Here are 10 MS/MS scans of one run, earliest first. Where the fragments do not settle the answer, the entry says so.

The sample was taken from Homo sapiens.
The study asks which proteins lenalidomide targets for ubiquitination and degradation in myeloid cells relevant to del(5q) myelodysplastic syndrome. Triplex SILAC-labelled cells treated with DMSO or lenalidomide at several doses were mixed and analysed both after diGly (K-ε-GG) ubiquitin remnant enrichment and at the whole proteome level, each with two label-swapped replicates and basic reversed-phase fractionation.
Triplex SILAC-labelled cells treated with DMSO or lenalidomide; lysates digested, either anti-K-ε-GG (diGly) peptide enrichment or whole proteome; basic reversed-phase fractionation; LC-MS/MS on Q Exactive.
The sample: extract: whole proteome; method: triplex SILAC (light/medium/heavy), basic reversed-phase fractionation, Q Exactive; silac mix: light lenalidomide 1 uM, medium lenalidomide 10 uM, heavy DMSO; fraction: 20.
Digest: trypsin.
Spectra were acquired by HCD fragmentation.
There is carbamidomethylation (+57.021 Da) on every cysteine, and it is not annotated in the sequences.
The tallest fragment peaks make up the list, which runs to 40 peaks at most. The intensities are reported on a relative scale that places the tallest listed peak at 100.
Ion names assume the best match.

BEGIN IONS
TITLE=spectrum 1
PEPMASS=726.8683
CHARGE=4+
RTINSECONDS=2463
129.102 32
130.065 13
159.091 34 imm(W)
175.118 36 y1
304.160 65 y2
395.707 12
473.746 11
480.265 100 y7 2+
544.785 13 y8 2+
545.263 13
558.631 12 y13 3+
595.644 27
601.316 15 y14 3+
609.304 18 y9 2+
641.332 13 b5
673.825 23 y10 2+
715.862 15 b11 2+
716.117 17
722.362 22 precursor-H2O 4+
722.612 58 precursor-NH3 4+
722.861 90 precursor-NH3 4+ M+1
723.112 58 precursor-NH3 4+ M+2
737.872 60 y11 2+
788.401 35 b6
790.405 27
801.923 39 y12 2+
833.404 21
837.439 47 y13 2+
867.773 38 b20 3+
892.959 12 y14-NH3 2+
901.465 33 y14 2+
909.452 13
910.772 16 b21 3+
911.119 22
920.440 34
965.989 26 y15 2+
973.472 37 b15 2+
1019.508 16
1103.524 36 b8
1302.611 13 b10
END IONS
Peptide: INREQFWEQAKKEEELRKEEER 99%
Calculated monoisotopic mass: 2903.4526 Da
Share of listed intensity explained: 79%
Organism: Homo sapiens

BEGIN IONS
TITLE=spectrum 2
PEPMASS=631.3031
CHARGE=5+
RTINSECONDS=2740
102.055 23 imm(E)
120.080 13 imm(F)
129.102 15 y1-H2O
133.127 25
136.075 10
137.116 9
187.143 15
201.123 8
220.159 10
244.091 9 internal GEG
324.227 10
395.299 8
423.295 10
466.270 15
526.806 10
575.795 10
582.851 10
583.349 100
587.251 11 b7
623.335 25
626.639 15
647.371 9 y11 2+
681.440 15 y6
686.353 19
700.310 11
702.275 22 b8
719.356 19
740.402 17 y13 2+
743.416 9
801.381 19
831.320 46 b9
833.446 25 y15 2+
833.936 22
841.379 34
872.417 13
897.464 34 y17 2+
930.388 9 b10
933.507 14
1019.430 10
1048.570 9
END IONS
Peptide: RSGGDGGDEVEGSGVGAGEGETVQHFPLARPK 90%
Calculated monoisotopic mass: 3151.4919 Da
Share of listed intensity explained: 34%
Organism: Homo sapiens

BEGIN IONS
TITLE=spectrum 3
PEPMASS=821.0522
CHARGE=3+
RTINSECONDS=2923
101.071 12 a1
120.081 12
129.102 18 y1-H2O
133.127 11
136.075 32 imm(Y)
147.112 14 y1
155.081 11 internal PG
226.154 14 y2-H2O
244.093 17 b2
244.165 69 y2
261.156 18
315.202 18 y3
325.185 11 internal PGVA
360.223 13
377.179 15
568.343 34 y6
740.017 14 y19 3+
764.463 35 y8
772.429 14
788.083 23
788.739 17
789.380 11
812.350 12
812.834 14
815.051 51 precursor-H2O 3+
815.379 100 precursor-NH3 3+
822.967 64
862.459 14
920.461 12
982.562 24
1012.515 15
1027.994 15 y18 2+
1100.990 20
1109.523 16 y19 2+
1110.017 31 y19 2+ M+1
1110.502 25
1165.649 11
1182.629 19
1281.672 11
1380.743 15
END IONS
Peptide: QDYSEECGRKEEWPVPGVAPK 90%
Calculated monoisotopic mass: 2460.1380 Da
Share of listed intensity explained: 57%
Organism: Homo sapiens

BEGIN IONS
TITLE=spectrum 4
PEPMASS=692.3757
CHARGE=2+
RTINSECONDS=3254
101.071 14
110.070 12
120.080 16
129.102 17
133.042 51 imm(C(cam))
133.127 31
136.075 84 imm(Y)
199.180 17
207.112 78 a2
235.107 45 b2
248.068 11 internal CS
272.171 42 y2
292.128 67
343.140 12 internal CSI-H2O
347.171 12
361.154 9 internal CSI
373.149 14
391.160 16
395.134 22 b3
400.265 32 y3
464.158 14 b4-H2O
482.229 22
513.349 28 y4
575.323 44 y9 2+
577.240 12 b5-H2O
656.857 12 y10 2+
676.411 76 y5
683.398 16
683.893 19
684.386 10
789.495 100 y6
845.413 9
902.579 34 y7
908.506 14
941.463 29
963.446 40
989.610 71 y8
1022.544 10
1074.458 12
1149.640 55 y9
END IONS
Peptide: AYCSILYLKPR 99%
Calculated monoisotopic mass: 1382.7380 Da
Share of listed intensity explained: 68%
Organism: Homo sapiens

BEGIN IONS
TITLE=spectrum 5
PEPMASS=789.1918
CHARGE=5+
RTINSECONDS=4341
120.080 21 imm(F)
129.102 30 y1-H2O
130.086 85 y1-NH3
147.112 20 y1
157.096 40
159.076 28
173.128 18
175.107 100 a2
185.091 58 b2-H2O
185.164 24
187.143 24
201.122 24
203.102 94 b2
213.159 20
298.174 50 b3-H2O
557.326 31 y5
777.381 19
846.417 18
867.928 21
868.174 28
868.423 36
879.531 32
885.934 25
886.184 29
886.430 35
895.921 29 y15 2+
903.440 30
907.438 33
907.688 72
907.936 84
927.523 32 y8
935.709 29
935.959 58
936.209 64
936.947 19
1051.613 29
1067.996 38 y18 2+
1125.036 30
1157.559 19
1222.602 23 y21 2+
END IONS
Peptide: TTLSASGTGFGDKFKPVIGTWDCDTCLVQNKPEAIK 60%

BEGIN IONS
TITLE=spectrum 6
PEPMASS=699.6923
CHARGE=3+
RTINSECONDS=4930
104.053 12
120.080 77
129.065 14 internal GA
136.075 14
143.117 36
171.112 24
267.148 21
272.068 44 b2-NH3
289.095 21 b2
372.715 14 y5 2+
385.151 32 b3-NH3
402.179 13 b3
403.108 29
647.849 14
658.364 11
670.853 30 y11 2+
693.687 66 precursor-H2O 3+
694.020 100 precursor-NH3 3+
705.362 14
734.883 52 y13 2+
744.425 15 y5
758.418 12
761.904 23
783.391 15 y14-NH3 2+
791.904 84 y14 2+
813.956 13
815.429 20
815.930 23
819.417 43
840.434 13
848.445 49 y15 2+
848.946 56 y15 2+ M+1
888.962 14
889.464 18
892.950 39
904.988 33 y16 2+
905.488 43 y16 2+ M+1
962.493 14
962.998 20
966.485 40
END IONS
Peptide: QCLLNGAPELAADWLNRR 90%
Calculated monoisotopic mass: 2096.0585 Da
Share of listed intensity explained: 56%
Organism: Homo sapiens

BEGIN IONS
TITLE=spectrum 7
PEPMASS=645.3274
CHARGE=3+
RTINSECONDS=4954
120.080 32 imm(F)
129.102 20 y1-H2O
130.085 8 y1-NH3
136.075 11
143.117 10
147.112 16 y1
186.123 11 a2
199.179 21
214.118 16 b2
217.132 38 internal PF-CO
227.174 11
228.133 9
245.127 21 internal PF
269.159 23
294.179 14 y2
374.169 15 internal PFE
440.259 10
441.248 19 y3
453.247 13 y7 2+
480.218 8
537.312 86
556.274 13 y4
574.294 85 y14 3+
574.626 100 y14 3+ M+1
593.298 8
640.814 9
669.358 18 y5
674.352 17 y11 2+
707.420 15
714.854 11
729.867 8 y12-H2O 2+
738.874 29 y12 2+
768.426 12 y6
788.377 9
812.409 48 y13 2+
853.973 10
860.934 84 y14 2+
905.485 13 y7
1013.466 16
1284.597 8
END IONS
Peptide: [+43.0058]-GLPFEAENKHVIDFFK 99%
Calculated monoisotopic mass: 1932.9734 Da
Share of listed intensity explained: 70%
Organism: Homo sapiens

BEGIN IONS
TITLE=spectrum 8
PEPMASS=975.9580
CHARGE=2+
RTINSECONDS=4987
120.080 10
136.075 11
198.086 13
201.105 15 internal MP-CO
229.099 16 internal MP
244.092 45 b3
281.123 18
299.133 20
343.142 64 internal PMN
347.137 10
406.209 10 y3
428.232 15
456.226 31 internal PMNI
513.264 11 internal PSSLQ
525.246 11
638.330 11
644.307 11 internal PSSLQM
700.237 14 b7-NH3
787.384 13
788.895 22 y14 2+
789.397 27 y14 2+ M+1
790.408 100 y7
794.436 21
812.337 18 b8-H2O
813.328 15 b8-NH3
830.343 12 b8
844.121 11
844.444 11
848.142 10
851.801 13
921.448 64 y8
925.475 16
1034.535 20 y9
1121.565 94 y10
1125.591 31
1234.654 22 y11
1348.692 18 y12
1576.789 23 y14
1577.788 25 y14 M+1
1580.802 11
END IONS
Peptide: EGGMPMNISIMPSSLQMK 99%
Calculated monoisotopic mass: 1949.9083 Da
Share of listed intensity explained: 73%
Organism: Homo sapiens

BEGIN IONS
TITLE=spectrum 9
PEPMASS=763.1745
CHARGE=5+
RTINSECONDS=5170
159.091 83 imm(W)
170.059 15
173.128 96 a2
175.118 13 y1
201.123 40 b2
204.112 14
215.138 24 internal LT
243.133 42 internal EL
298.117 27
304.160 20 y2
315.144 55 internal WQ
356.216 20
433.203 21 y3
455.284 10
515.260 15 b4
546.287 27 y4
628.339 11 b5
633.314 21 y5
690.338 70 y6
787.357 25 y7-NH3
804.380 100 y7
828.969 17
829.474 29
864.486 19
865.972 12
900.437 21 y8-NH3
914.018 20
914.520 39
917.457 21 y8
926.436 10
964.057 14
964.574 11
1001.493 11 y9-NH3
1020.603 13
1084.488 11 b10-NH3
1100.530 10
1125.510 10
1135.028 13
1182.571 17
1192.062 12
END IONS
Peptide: TVWQLSDSSPIDHLNFHKPDFSELTLNGSLEER 90%
Calculated monoisotopic mass: 3810.8489 Da
Share of listed intensity explained: 68%
Organism: Homo sapiens

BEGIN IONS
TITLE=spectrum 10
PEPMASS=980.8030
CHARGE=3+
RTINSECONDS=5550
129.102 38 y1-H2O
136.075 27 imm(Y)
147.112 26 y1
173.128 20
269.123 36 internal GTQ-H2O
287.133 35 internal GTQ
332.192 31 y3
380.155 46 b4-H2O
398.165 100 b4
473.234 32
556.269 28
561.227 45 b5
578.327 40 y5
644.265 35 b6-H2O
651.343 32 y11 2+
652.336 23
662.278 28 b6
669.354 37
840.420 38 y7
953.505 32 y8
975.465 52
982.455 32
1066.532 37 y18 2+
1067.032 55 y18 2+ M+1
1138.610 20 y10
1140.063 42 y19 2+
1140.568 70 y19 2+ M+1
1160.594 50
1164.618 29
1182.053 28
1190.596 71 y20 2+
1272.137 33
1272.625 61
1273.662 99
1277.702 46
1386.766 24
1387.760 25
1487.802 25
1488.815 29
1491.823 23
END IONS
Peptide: [-17.0265]-QGTQYTFSSIEREEYGKLFDFVNAK 90%
Calculated monoisotopic mass: 2939.3978 Da
Share of listed intensity explained: 56%
Organism: Homo sapiens